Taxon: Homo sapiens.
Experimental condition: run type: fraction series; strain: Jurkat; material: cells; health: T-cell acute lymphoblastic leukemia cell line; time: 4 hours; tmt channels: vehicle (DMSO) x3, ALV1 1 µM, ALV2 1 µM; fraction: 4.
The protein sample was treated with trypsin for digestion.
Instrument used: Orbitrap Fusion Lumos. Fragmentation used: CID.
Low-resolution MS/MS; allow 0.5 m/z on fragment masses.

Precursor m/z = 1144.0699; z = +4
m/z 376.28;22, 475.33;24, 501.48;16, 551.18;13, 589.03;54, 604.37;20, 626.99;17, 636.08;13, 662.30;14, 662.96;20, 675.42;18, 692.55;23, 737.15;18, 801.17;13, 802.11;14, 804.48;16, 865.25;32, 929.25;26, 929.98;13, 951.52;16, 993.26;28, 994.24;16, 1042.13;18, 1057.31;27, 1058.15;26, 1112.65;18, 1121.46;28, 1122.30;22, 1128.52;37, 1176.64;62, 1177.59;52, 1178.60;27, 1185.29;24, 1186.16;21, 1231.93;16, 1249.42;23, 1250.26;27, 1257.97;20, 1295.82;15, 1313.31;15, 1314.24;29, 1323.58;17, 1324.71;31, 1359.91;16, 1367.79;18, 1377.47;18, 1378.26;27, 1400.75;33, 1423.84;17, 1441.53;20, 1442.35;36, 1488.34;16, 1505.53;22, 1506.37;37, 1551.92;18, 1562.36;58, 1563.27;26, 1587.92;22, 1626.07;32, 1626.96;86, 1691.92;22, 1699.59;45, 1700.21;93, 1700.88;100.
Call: [TMT6plex]-TQHEEFVTSLAQQQQQQQQQQQQLQM[Oxidation]PQM[Oxidation]EAEVK[TMT6plex]
Conf.: 0.99
Runners-up: -
Mods: a TMT 6/10/11-plex tag on the N-terminus, oxidation on M26, oxidation on M29 and a TMT 6/10/11-plex tag on K34
Calculated monoisotopic mass: 4572.2379 Da
Mass error: +2.8 ppm
Matched intensity: 46%
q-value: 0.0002
Protein match: Calcium homeostasis endoplasmic reticulum protein (CHERP, Q8IWX8)
Species: Homo sapiens
Measured neutral mass: 4572.250 Da
Identified fragments: y1 (376.28), y2 (475.33), y3 (604.37), y4 (675.42), y5 (804.48), y6 (951.52), y8 (1176.64), y8^2+ (589.03), y9 (1323.58), y9^2+ (662.30), b6^2+ (501.48), b7^2+ (551.18), b11^2+ (737.15), b12^2+ (801.17), b13^2+ (865.25), b14^2+ (929.25), b15^2+ (993.26), b16^2+ (1057.31), b17^2+ (1121.46), b18^2+ (1185.29), b19^2+ (1249.42), b20^2+ (1313.31), b21^2+ (1377.47), b22^2+ (1441.53), b23^2+ (1505.53), b25^2+ (1626.07), b26^2+ (1699.59), a13 (1700.88), y8 iso1 (1177.59)